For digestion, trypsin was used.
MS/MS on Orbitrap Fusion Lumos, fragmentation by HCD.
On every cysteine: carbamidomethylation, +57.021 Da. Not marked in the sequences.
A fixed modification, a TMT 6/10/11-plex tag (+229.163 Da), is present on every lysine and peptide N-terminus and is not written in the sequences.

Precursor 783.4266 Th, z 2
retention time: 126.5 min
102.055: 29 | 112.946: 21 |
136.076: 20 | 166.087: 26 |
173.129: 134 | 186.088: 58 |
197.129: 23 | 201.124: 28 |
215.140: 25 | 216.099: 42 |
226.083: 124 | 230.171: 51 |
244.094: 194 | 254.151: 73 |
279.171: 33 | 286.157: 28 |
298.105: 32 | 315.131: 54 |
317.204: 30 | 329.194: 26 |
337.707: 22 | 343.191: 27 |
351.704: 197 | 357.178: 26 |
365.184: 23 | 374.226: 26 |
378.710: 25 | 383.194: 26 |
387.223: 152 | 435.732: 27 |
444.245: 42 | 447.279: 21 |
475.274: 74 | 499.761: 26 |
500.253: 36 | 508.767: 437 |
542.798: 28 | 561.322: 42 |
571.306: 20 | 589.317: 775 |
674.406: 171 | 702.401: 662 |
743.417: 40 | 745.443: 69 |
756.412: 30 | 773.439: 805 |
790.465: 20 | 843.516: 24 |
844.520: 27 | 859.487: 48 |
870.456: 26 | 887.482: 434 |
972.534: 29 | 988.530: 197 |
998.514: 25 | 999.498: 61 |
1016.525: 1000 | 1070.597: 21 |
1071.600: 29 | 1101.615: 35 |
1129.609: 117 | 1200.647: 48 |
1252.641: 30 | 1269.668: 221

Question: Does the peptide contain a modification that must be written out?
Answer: Negative.

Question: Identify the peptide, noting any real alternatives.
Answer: SGTNLANEIASIF (confidence 0.99)

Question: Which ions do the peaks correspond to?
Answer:
1016.525	b8
773.439	b6
589.317	b4
702.401	b5
887.482	b7
1269.668	b11-H2O
988.530	a8
244.094	int NE
674.406	a5
173.129	int SI-CO
226.083	int NE-H2O
1129.609	b9
475.274	b3
745.443	a6
999.498	b8-NH3
186.088	int AN
315.131	int ANE
230.171	intact tag
1200.647	b10
859.487	a7
561.322	a4
216.099	int TN
1101.615	a9
279.171	y2
756.412	b6-NH3
317.204	b1
102.055	Imm-E
201.124	int SI
374.226	b2
870.456	b7-NH3
166.087	y1
357.178	int NEI
998.514	b8-H2O
447.279	a3
571.306	b4-H2O